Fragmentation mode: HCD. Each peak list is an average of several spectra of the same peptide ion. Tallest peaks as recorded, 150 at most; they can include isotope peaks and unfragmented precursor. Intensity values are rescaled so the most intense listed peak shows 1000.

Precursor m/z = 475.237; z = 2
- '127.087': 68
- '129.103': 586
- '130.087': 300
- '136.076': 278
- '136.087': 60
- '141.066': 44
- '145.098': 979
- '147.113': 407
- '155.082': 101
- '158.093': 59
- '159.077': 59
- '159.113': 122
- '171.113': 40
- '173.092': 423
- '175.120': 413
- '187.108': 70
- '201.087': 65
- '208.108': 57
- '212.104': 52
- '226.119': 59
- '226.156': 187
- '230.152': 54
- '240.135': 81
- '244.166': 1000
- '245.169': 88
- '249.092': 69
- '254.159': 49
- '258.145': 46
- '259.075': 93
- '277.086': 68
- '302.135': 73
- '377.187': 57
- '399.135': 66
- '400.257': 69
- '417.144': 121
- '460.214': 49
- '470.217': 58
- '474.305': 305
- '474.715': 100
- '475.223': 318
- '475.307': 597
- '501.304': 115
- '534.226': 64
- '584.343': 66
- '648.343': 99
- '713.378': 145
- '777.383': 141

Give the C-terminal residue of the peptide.
K, that is, lysine.

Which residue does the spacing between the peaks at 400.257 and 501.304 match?
The match is threonine (T): gap 101.047, residue mass 101.048.

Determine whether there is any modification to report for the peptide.
Yes, record oxidation on M4.

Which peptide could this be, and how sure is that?
TAEM[+15.9949]TGVPK - secure

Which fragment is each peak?
129.103: y1-18
130.087: y1-17
141.066: int. TG-18
145.098: a2
147.113: y1
155.082: b2-18
159.077: int. TG
173.092: b2
201.087: int. AE
226.156: y2-18
240.135: int. TGV-18
244.166: y2
245.169: y2 M+1
249.092: int. M[+15.9949]T
258.145: int. TGV
259.075: int. EM[+15.9949]-18
277.086: int. EM[+15.9949]
302.135: b3
400.257: y4
501.304: y5
584.343: y6-64
648.343: y6
713.378: y7-64
777.383: y7